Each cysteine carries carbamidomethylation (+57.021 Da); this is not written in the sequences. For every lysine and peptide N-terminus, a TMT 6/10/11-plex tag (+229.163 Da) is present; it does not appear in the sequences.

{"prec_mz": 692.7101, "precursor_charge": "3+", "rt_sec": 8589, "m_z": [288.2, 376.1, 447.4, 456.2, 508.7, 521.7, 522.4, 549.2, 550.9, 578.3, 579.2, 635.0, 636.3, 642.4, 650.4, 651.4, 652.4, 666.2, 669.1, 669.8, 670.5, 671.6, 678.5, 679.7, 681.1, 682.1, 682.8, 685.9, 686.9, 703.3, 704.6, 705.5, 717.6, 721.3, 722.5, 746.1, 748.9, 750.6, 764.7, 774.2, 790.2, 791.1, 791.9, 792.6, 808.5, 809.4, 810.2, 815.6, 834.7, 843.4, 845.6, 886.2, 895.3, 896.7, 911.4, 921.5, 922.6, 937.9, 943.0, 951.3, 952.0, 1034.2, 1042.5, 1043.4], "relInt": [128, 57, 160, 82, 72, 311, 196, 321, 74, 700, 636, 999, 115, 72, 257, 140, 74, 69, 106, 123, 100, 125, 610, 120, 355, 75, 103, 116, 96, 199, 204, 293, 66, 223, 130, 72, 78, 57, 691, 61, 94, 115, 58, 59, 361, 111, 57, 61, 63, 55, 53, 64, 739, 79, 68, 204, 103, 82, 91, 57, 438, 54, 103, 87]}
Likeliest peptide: NIANPTAMLLSATNM(+15.99)LR
Posterior probability: 0.99
PTMs: oxidation on M15
Precursor mass error: +0.7 ppm
Share of listed intensity explained: 59%
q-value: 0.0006
Observed mass: 2075.108 Da
Annotation:
- 288.2: y2
- 549.2: y4
- 650.4: y5
- 721.3: y6
- 808.5: y7
- 921.5: y8
- 642.4: b4
- 911.4: b7
- 1042.5: b8
- 521.7: b8++
- 578.3: b9++
- 635.0: b10++
- 678.5: b11++
- 764.7: b13++
- 895.3: b15++
- 952.0: b16++
- 703.3: y6-H2O
- 651.4: y5 iso1
- 809.4: y7 iso1
- 922.6: y8 iso1
- 1043.4: b8 iso1

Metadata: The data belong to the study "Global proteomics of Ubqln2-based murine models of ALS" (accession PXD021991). Species in the dataset: Homo sapiens and Mus musculus. Experimental condition: material: hippocampus; tmt channels: Ubqln2 knockout and wild type littermates mixed; method: TMT10-plex SPS-MS3, Orbitrap Fusion; fraction: 1. Digestion: trypsin. Fragmentation = CID. Fragment masses are of low resolution, good to about 0.5 m/z.